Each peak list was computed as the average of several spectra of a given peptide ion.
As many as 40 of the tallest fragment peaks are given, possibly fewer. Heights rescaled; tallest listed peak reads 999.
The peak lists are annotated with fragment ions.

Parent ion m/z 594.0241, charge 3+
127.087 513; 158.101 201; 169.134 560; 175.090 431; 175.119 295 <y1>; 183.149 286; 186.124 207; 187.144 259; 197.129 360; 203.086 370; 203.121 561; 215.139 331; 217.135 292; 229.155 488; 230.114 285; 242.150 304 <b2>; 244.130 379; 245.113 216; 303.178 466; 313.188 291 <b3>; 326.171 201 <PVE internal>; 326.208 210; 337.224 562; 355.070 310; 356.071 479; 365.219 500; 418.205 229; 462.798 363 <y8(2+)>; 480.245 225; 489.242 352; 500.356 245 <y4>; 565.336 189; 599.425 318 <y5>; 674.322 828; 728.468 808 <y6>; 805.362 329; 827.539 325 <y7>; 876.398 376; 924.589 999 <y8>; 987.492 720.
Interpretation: IQALTESLPVEVLLVR (almost certain)
Backbone bonds with an ion: 8 of 15
Protein: Nuclease SbcCD subunit D (sbcD, P0AG76)

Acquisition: organism=Escherichia coli. Dissociation method: HCD.